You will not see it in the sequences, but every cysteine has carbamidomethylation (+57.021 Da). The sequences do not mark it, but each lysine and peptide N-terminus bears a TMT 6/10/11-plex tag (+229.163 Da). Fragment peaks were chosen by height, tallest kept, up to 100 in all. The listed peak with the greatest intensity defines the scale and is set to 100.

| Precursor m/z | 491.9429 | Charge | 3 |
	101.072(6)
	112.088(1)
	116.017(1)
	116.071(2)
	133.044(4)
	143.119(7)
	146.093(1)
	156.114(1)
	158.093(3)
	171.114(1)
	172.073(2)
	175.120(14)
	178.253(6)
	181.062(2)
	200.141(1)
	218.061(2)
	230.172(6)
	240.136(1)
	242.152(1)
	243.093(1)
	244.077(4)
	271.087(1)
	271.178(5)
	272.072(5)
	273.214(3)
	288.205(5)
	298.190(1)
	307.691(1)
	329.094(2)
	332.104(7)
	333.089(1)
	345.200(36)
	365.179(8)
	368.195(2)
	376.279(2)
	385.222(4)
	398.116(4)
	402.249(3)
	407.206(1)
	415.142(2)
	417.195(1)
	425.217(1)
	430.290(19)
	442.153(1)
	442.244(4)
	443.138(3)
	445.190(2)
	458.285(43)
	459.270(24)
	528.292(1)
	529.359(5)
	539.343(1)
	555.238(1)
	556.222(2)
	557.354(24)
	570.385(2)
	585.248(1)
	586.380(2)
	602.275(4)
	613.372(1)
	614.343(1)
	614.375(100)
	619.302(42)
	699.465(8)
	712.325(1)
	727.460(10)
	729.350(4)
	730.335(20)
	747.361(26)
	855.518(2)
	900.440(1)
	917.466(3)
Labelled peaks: Imm-Q at 101.07, Imm-R-NH3 at 112.09, Imm-C(cam) at 133.04, int. GI-CO at 143.12, y1-NH3 at 158.09, int. GI at 171.11, int. GN at 172.07, y1 at 175.12, int. CG at 218.06, intact tag at 230.17, int. IQ at 242.15, y2-NH3 at 271.18, y2 at 288.21, int. CGN at 332.10, b1 at 345.20, y3-NH3 at 385.22, y3 at 402.25, a2 at 430.29, y4-NH3 at 442.24, int. CGNL at 445.19, b2 at 458.29, y4 at 459.27, a3 at 529.36, b3-H2O at 539.34, b3 at 557.35, a4 at 586.38, y5-NH3 at 602.28, b4 at 614.38, y5 at 619.30, a5 at 699.47, b5 at 727.46, y6-NH3 at 730.34, y6 at 747.36, b6 at 855.52, y8-NH3 at 900.44, y8 at 917.47
Putative peptide: DIVGIQCGNLR - 99%
Molecular formula: C59[13C]4H109N18[15N]O19S
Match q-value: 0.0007
Organism: Desulfitobacterium hafniense
Order taken from the database: none

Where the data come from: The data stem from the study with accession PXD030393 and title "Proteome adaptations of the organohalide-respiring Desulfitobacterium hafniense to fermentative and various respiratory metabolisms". The sample originates from Desulfitobacterium hafniense DCB-2. Conditions of this sample: strain: DCB-2; material: cells; extract: OFF-Gel peptide fraction; fraction: 08. Digestion of the proteins employed trypsin. Fragmentation by HCD; spectra measured on Orbitrap Fusion Lumos.